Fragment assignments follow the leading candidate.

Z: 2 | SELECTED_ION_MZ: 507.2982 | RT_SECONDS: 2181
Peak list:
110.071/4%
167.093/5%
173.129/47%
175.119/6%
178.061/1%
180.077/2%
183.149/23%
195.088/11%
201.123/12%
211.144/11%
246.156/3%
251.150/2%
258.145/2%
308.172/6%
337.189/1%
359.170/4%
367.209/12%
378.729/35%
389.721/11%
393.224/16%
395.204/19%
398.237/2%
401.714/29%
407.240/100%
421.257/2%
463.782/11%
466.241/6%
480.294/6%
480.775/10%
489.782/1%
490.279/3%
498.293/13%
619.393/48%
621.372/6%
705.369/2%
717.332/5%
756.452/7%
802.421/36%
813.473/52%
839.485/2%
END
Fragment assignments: 110.071 is imm(H), 167.093 is int GH-CO, 173.129 is a2, 175.119 is y1, 195.088 is int GH, 201.123 is b2, 246.156 is y2, 251.150 is int HL, 258.145 is b3, 308.172 is int IGH, 367.209 is a4, 378.729 is y6++, 393.224 is y3, 395.204 is b4, 407.240 is y7++, 421.257 is int IGHL, 463.782 is y8++, 490.279 is b5-H2O, 498.293 is precursor-H2O++, 619.393 is y5, 621.372 is b6, 756.452 is y6, 813.473 is y7, 839.485 is b8
Peptide matches:
- SIGHLIFAR - confident, 99%
Modified residues: none
Molecular formula: C47H76N14O11
Error: +0.0 ppm
Share of listed intensity explained: 74%
Bonds covered: 7 of 8
Measured neutral mass: 1012.582 Da

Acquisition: The sample: run type: standard. Ion dissociation was performed by HCD. The peptides are synthetic standards.